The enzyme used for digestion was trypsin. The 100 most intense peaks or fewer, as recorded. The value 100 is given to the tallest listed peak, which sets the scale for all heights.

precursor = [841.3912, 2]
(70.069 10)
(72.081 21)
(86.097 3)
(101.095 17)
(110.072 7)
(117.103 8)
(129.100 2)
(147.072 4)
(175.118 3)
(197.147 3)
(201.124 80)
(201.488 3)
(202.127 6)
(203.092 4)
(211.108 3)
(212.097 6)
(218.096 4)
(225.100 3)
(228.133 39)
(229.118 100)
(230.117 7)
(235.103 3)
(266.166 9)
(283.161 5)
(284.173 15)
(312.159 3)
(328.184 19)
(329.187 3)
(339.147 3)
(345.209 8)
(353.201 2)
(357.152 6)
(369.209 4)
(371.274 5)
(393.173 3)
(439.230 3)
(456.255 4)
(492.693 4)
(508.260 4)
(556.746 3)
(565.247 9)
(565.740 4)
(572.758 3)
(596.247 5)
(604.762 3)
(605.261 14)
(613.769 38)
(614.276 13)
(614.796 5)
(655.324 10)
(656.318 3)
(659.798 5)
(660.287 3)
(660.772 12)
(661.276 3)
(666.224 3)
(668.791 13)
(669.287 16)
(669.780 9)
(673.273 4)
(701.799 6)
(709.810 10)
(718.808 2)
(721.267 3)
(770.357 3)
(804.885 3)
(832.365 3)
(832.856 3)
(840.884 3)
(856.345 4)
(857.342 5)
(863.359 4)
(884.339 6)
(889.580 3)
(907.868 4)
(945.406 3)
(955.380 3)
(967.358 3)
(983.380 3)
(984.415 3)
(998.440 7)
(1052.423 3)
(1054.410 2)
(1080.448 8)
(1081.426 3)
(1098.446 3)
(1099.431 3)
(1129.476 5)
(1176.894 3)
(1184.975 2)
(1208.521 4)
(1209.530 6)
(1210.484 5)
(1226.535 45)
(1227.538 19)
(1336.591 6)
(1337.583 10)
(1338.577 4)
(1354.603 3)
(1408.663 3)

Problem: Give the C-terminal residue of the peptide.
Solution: Lysine (K).

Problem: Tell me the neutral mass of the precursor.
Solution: First m/z − 1.00728, then × 2: 1680.768 Da.

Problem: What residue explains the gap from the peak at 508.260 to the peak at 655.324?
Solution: gap=147.064; residue=phenylalanine (F); residue mass=147.068

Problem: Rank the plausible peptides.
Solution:
  DIVQPMNNDFHSHK 99%

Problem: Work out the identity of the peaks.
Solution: 229.118 = b2, 201.124 = a2, 1226.535 = y10, 228.133 = int(VQ), 613.769 = y10^2+, 72.081 = imm V, 1227.538 = y10 M+1, 328.184 = b3, 669.287 = y11-NH3^2+, 284.173 = y2, 605.261 = y10-NH3^2+, 668.791 = y11-H2O^2+, 614.276 = y10^2+ M+1, 1337.583 = y11-NH3, 655.324 = y5, 669.780 = y11-NH3^2+ M+1, 565.247 = y9^2+, 230.117 = b2 M+1, 998.440 = y8, 110.072 = imm H, 1209.530 = y10-NH3, 202.127 = a2 M+1, 1336.591 = y11-H2O, 357.152 = int(QPM), 1129.476 = y9, 456.255 = b4, 1208.521 = y10-H2O, 565.740 = y9^2+ M+1, 1338.577 = y11-NH3 M+1, 508.260 = y4, 225.100 = int(HS), 770.357 = y6, 329.187 = b3 M+1, 832.365 = p-H2O^2+, 86.097 = imm L/I, 656.318 = y5 M+1, 1354.603 = y11, 832.856 = p-NH3^2+, 211.108 = b2-H2O, 556.746 = y9-NH3^2+, 604.762 = y10-H2O^2+, 439.230 = b4-NH3, 129.100 = y1-H2O, 718.808 = y12-NH3^2+, 353.201 = y3-H2O

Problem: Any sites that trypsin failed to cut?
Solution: Count: 0.

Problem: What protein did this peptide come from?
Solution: Uncharacterized protein LOC724258 (LOC724258, A0A7M7IEY6), residues 262 to 275.

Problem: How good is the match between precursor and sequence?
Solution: Taking 841.3912 as the calculated m/z, the error equals 0.0 ppm.

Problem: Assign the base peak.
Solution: Ion b2 is the peak at m/z 229.118: the first 2 residues (DI), charge 1+.